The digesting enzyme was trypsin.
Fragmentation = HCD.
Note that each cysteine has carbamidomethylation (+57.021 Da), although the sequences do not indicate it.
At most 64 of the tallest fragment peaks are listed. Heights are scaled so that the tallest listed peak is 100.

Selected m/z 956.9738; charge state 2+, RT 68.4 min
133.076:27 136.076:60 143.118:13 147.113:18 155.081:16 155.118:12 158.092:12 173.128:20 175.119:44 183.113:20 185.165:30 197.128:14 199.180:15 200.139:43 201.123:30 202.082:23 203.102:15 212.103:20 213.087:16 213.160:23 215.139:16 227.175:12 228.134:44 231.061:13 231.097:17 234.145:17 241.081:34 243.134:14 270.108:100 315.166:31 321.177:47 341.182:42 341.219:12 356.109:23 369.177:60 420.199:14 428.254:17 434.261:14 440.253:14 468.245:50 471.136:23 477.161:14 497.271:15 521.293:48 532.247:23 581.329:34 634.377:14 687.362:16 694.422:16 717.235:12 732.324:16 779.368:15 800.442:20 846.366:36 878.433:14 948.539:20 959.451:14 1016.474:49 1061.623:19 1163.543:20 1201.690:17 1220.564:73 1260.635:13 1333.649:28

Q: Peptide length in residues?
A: Its length is 17 residues.

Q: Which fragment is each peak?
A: 147.113 y1; 234.145 y2; 321.177 y3; 434.261 y4; 521.293 y5; 634.377 y6; 948.539 y9; 1061.623 y10; 241.081 b2-18; 356.109 b3-18; 471.136 b4-18; 231.097 a2; 315.166 int. LSN; 341.219 int. NLI; 136.076 imm Y

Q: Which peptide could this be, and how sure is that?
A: EEDDYTVLSNLISISSK
Posterior probability: 99%

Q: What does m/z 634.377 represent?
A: It is y6 at m/z 634.377: the last 6 residues (ISISSK), charge 1+.

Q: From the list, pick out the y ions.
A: y1, y2, y3, y4, y5, y6, y9 and y10.